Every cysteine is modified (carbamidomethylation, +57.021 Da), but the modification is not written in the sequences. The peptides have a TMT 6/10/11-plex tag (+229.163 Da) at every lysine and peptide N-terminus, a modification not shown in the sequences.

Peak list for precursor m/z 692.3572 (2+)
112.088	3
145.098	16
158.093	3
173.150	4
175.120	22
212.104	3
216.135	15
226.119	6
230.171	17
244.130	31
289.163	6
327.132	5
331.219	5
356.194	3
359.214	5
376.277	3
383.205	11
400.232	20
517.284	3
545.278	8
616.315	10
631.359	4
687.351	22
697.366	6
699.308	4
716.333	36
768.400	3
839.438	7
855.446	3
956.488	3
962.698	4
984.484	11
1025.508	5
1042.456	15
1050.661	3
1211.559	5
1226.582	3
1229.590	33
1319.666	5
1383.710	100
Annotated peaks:
ion	m/z
y1	175.120
y3	400.232
y6	697.366
y7	768.400
y8	839.438
y10	1025.508
b1	359.214
b3	545.278
b4	616.315
b5	687.351
b7	855.446
b8	984.484
y1-17	158.093
y3-17	383.205
a1	331.219
a3	517.284
a8	956.488
precursor	1383.710
immonium R-17	112.088
tag ion	230.171
Likeliest peptide: EGEAAPAEPQR - confident
Mods: only the fixed ones
Theoretical neutral mass: 1382.6993 Da
Error: +0.4 ppm
Explained intensity: 57%
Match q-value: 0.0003
Species: Cupriavidus necator
Observed mass: 1382.700 Da
Peptide ends: one end was not made by the enzyme
Stretches of unproven order: G2-E3, P6-A7, P9-Q10

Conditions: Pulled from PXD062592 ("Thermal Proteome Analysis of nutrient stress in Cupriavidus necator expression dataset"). Sample source (organism): Cupriavidus necator H16. The sample: strain: H16; material: cells. Protease used: trypsin. Analysis was carried out on Q Exactive. Charge deconvolution was applied to those fragments whose charge was readable.